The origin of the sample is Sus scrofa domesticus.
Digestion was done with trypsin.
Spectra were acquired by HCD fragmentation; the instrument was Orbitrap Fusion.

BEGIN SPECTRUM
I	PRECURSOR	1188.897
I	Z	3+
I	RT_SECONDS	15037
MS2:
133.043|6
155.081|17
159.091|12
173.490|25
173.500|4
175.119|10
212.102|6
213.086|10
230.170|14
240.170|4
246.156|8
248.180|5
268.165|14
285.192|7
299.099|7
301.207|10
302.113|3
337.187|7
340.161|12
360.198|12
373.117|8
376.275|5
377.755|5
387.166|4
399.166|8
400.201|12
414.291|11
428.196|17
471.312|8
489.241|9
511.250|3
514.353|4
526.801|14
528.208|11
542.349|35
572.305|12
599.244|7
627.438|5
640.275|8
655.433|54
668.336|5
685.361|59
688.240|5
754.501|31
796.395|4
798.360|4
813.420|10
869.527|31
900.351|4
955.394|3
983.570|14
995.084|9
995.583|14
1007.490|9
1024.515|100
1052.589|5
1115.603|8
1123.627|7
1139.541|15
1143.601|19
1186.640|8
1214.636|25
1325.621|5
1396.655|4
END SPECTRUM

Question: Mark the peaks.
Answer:
y1 175.119
y2 246.156
y3 360.198
y4 489.241
y6 685.361
y7 813.420
y9 1024.515
y10 1139.541
y11 1325.621
y12 1396.655
b1 301.207
b2 414.291
b3 471.312
b4 542.349
b5 655.433
b6 754.501
b7 869.527
b8 983.570
b9 1143.601
b10 1214.636
y6-NH3 668.336
y7-NH3 796.395
y9-NH3 1007.490
a4 514.353
a5 627.438
a9 1115.603
a10 1186.640
internal-PG 155.081
internal-PN 212.102
internal-PD 213.086
internal-PGL 268.165
internal-DW 302.113
internal-PNQ 340.161
internal-C(cam)PD 373.117
internal-WEA 387.166
internal-PDW 399.166
internal-PGLC(cam) 428.196
internal-PVENA 511.250
internal-PDWE 528.208
internal-PDWEA 599.244
internal-PGLC(cam)PD 640.275
C(cam) immonium 133.043
W immonium 159.091
cleaved tag 230.170

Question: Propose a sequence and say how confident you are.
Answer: (tmt)-ALGALVDNC(cam)APGLC(cam)PDWEAWDPNQPVENAR [almost certain, 99%]

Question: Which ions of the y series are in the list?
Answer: y1, y2, y3, y4, y6, y7, y9, y10, y11 and y12.

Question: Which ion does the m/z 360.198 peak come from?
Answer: Peak m/z 360.198 -> y3: the last 3 residues (NAR), charge 1+.

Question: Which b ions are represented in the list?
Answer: b1, b2, b3, b4, b5, b6, b7, b8, b9 and b10.

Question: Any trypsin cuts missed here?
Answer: None present.